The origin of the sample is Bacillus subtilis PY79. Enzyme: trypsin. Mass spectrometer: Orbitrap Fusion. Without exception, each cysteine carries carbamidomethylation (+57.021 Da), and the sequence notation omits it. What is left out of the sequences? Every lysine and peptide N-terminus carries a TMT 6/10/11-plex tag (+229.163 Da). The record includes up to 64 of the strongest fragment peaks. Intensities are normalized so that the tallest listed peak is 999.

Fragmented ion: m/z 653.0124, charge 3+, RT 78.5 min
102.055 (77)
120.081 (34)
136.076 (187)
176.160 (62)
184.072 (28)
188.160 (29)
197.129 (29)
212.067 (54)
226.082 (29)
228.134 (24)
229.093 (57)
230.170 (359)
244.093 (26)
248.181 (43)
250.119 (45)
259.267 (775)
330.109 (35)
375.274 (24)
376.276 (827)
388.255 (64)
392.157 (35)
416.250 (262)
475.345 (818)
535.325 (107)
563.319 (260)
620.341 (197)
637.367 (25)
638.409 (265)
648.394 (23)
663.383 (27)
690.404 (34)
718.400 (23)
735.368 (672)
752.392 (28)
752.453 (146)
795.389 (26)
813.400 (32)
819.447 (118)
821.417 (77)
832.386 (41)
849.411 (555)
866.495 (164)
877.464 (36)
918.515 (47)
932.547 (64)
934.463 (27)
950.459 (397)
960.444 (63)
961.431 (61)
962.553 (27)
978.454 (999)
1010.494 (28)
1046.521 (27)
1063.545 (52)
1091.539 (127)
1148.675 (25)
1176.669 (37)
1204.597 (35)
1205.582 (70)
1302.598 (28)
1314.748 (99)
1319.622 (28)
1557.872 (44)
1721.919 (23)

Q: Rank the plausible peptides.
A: {"WFGDNELNNYVK": 0.99}

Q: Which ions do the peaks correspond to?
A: b6 = 978.45; y1 = 376.28; y2 = 475.35; b4 = 735.37; b5 = 849.41; a6 = 950.46; cleaved tag = 230.17; y3 = 638.41; b1 = 416.25; b2 = 563.32; b3 = 620.34; imm. Y = 136.08; y5 = 866.50; y4 = 752.45; b7 = 1091.54; a2 = 535.33; a5 = 821.42; imm. E = 102.06; b8 = 1205.58; a1 = 388.26; b6-H2O = 960.44; b6-NH3 = 961.43; int NN = 229.09; a7 = 1063.55; b5-NH3 = 832.39; int NNY = 392.16; imm. F = 120.08; int NE-H2O = 226.08; b9 = 1319.62; b9-NH3 = 1302.60; y6-NH3 = 962.55; int NE = 244.09; int LN = 228.13

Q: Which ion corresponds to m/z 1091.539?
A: m/z 1091.539, ion b7, the first 7 residues (WFGDNEL), charge 1+.